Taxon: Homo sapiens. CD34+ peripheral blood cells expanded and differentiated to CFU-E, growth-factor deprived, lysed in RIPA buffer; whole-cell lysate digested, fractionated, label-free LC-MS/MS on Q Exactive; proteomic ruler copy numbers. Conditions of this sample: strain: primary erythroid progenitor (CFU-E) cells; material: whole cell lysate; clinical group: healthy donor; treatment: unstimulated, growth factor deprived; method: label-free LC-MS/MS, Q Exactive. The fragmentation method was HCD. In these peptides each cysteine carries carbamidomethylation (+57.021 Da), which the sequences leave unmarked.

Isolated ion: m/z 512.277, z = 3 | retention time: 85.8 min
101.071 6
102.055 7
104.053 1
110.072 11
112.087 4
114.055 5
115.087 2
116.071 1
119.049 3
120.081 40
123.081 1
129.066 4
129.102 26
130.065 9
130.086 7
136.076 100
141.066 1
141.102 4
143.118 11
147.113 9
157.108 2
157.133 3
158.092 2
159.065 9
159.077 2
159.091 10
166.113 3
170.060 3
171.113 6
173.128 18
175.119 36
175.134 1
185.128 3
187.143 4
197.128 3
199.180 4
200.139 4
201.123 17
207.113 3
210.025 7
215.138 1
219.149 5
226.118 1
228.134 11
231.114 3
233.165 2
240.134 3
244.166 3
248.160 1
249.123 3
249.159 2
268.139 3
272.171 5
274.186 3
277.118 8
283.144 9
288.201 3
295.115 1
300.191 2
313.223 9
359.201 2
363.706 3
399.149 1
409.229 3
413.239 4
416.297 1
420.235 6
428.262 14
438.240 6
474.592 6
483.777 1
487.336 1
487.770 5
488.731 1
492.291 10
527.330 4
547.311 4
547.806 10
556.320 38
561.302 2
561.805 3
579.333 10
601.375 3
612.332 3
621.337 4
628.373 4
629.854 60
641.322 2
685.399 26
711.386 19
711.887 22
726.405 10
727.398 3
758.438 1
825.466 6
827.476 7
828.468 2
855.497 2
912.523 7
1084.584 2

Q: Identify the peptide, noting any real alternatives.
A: [Acetyl]-AYFQRPENALKR
How sure: 0.99

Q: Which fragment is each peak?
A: 101.071 (immonium Q) | 102.055 (immonium E) | 112.087 (immonium R-NH3) | 114.055 (b1) | 120.081 (immonium F) | 136.076 (immonium Y) | 157.108 (y1-H2O) | 157.133 (internal-AL-CO) | 158.092 (y1-NH3) | 175.119 (y1) | 185.128 (internal-AL) | 200.139 (y3-NH3++) | 249.123 (a2) | 277.118 (b2) | 313.223 (internal-ALK) | 416.297 (y3) | 474.592 (y11+++) | 483.777 (y8-NH3++) | 487.336 (y4) | 492.291 (y8++) | 547.311 (y9-H2O++) | 547.806 (y9-NH3++) | 556.320 (y9++) | 601.375 (y5) | 621.337 (y10-NH3++) | 629.854 (y10++) | 711.386 (y11++) | 711.887 (y11++ 13C) | 827.476 (y7)